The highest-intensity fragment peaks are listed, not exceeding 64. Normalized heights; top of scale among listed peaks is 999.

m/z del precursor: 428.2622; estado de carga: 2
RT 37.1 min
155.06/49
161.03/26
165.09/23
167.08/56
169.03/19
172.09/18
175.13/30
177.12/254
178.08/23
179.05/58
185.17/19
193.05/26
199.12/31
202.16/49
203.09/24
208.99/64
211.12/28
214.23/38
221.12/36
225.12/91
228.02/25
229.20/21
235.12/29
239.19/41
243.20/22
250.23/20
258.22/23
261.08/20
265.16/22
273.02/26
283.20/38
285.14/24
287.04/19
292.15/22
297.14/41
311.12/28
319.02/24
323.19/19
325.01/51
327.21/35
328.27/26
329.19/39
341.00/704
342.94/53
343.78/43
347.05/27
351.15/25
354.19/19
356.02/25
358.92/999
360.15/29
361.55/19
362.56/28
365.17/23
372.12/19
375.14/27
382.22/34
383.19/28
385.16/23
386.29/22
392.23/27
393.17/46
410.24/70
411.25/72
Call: LGVARPSR
Probability: 70%
Close rivals: none of these (30%)
Observed mass: 854.510 Da
Peak annotations:
341.00: b4
358.92: y3

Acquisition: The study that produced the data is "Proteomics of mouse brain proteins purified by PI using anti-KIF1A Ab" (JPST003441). Sample source (organism): Mus musculus. Mouse brain lysate immunoprecipitated with anti-KIF1A antibody on Protein G beads, eluted, digested and analysed by LC-MS/MS on an Orbitrap Fusion Lumos. Sample details: material: brain; treatment: pull-down with anti-KIF1A antibody. Digestion was done with trypsin. Instrument: Orbitrap Fusion Lumos, HCD. Fragment m/z values are accurate only to about 0.5.